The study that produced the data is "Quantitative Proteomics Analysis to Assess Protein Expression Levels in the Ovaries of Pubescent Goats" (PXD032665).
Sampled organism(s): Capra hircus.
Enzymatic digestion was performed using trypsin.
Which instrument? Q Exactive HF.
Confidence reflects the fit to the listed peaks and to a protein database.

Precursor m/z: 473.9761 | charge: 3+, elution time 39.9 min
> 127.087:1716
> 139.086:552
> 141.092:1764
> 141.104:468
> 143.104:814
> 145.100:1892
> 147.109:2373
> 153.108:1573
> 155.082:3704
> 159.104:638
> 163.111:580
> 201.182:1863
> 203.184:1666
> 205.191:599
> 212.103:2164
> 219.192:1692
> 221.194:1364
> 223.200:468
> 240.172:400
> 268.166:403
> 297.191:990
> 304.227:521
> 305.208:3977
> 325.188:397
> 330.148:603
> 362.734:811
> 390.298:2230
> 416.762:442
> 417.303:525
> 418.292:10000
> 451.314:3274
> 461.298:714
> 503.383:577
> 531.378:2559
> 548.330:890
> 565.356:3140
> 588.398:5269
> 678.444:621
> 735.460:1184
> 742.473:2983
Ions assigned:
451.31 y(1)
565.36 y(2)
678.44 y(3)
735.46 y(4)
416.76 y(5)++
418.29 b(1)
531.38 b(2)
588.40 b(3)
742.47 b(5)
548.33 y(2)-NH3
390.30 a(1)
503.38 a(2)
127.09 internal GP-CO
155.08 internal GP
212.10 internal GPG
268.17 internal LGP
325.19 internal LGPG
305.21 intact tag
Best hit: [iTRAQ8plex]-ILGPGLNK[iTRAQ8plex]
Assignment confidence: 0.99
Also possible: n/a
Modifications: an iTRAQ 8-plex tag on the N-terminus and an iTRAQ 8-plex tag on K8; Molecular formula: C51[13C]14H114N16[15N]2O16; Monoisotopic mass: 1418.9071 Da; Mass error: -0.4 ppm; Intensity explained: 67%; Bond coverage: 7 of 7; Neutral mass: 1418.906 Da